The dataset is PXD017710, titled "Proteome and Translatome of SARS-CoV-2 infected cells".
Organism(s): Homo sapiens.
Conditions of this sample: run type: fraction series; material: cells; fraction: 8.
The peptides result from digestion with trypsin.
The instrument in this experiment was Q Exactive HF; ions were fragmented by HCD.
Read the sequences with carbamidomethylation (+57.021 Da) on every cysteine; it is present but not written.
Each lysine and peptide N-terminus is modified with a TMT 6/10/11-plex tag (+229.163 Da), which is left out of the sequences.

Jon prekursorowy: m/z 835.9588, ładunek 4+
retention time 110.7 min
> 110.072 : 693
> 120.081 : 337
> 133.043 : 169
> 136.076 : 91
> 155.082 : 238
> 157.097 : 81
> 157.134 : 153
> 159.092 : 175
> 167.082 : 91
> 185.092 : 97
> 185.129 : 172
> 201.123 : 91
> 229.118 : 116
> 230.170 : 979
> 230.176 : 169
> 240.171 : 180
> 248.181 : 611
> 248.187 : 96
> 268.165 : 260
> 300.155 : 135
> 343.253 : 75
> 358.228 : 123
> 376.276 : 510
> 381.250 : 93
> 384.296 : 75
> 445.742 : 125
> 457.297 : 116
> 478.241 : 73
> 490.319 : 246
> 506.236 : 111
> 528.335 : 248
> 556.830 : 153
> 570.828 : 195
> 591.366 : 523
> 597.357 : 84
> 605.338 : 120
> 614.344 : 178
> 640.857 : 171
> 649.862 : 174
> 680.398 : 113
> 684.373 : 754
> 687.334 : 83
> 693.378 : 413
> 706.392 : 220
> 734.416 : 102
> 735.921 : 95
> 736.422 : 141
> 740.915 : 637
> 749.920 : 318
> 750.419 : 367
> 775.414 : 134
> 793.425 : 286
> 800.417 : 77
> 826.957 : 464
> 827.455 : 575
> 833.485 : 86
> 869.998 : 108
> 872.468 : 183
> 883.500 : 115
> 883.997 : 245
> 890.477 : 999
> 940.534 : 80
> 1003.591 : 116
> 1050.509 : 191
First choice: QVAS[-18.0106]HVGLHSASIPGILALDLCPSDTNK (good, 85%) / something unlisted (speculative, 15%)
PTMs: dehydration on S4
Molecular formula: C141[13C]8H244N38[15N]2O44S
Monoisotopic mass: 3339.8015 Da
Explained intensity: 80%
Protein match: Pre-mRNA-processing factor 19 (PRPF19, Q9UMS4)
Taxon: Homo sapiens
Observed mass: 3339.806 Da
Residues the ladder does not order: G7-L8, P14-G15, L17-L21
Peak labels: 110.07 is Imm-H | 133.04 is Imm-C(cam) | 155.08 is int(PG) | 157.10 is int(VG) | 157.13 is int(LA-CO) | 167.08 is int(PS-H2O) | 185.09 is int(PS) | 185.13 is int(LA) | 201.12 is int(SI) | 229.12 is int(LD) | 230.17 is whole tag | 268.17 is int(IPG) | 300.16 is int(ALD) | 358.23 is b1 | 376.28 is y1 | 381.25 is int(IPGI) | 445.74 is y6++ | 457.30 is b2 | 490.32 is y2 | 528.34 is b3 | 570.83 is b9++ | 591.37 is y3 | 597.36 is b4 | 605.34 is b10-H2O++ | 614.34 is b10++ | 640.86 is b11-H2O++ | 649.86 is b11++ | 684.37 is b12-H2O++ | 693.38 is b12++ | 706.39 is y4 | 734.42 is b5 | 740.92 is b13-H2O++ | 749.92 is b13++ | 750.42 is b13++ 13C | 775.41 is y5-H2O | 793.43 is y5 | 826.96 is b15++ | 827.46 is b15++ 13C | 833.49 is b6 | 872.47 is y6-H2O | 883.50 is b16++ | 890.48 is y6 | 1003.59 is b8 | 1050.51 is y7